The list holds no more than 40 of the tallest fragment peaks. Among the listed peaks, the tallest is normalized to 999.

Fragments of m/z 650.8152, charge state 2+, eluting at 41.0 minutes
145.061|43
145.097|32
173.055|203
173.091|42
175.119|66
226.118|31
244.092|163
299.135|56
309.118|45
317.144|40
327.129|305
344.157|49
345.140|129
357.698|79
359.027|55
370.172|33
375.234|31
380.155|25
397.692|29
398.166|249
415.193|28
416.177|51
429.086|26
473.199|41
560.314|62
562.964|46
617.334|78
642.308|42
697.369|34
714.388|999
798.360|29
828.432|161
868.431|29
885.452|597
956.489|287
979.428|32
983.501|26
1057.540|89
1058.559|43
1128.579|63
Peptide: (carb)-EATAGNPGGQTVR
Reliability: confident, 99%
Other contenders: -
Calculated mass: 1299.6167 Da
Bonds covered: 10 of 12
Source protein: Multifunctional protein CAD (CAD, P27708)
Location: 359-371
Species: Homo sapiens
Fragment assignments: {"145.061": "a1", "145.097": "internal AT-CO", "173.055": "b1", "173.091": "internal AT", "175.119": "y1", "244.092": "b2", "317.144": "a3", "327.129": "b3-H2O", "344.157": "internal TAGN", "345.140": "b3", "357.698": "y7^2", "375.234": "y3", "398.166": "b4-H2O", "416.177": "b4", "473.199": "b5", "560.314": "y5", "617.334": "y6", "642.308": "prec-NH3^2", "714.388": "y7", "828.432": "y8", "868.431": "y9-NH3", "885.452": "y9", "956.489": "y10", "1057.540": "y11", "1128.579": "y12"}

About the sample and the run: Material from Homo sapiens was analysed. The sample: strain: NB4; material: cells; medium: RPMI-1640; method: label-free nanoLC-MS/MS, Q Exactive, Top10 HCD. The peptides result from digestion with trypsin. Note that fragmentation was by HCD.